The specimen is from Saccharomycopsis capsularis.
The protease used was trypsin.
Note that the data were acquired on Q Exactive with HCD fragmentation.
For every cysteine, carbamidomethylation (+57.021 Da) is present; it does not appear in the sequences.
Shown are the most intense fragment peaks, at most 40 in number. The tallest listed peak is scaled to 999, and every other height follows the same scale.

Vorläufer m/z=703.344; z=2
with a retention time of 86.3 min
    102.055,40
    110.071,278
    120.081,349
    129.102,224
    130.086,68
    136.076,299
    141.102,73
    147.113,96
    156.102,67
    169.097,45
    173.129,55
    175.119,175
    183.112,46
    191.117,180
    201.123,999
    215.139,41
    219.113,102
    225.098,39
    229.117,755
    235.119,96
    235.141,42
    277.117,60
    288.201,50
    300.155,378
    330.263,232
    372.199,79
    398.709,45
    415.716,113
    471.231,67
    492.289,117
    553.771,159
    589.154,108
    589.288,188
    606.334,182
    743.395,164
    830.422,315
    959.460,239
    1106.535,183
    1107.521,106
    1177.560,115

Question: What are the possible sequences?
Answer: DIAFESHNGFLR
Chance of being right: 0.99

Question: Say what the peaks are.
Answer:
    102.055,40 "imm. E"
    110.071,278 "imm. H"
    120.081,349 "imm. F"
    129.102,224 "unknown"
    130.086,68 "unknown"
    136.076,299 "unknown"
    141.102,73 "unknown"
    147.113,96 "unknown"
    156.102,67 "unknown"
    169.097,45 "unknown"
    173.129,55 "unknown"
    175.119,175 "y1+"
    183.112,46 "unknown"
    191.117,180 "internal AF-CO"
    201.123,999 "a2+"
    215.139,41 "unknown"
    219.113,102 "internal AF"
    225.098,39 "internal SH"
    229.117,755 "b2+"
    235.119,96 "unknown"
    235.141,42 "unknown"
    277.117,60 "internal FE"
    288.201,50 "y2+"
    300.155,378 "b3+"
    330.263,232 "unknown"
    372.199,79 "y6++"
    398.709,45 "unknown"
    415.716,113 "y7++"
    471.231,67 "y8-H2O++"
    492.289,117 "y4+"
    553.771,159 "y9++"
    589.154,108 "unknown"
    589.288,188 "y10++"
    606.334,182 "y5+"
    743.395,164 "y6+"
    830.422,315 "y7+"
    959.460,239 "y8+"
    1106.535,183 "y9+"
    1107.521,106 "unknown"
    1177.560,115 "y10+"

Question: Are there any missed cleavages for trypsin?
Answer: No missed sites.